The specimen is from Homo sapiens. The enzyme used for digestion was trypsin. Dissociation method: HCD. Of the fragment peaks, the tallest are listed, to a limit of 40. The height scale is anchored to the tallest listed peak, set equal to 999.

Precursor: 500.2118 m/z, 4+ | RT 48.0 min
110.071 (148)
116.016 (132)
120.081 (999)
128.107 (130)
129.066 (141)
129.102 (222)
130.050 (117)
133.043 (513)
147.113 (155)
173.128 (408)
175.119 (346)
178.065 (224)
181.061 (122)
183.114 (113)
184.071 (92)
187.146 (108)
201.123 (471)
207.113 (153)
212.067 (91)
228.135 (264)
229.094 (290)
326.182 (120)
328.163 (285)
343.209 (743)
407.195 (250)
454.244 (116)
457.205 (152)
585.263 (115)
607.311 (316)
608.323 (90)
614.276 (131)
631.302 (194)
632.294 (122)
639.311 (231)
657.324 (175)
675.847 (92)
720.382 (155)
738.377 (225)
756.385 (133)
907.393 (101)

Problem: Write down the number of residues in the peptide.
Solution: Peptide length = 16 residues.

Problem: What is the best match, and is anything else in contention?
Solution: NNVEQVC[+57.0215]C[+57.0215]SFEC[+57.0215]QPAR (confidence 0.99)

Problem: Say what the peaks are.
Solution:
175.119 y1
343.209 y3
631.302 y5
229.094 b2
328.163 b3
457.205 b4
585.263 b5
326.182 y3-NH3
454.244 y4-NH3
614.276 y5-NH3
212.067 b2-NH3
228.135 internal-QV
120.081 immonium F
133.043 immonium C(cam)

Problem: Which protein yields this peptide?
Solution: Collagen alpha-1(VI) chain (COL6A1, P12109), residues 241 to 256.

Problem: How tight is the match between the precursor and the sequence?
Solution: The calculated m/z is 500.2120, so the error is -0.4 ppm.

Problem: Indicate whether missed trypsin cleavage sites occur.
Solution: Count: 0.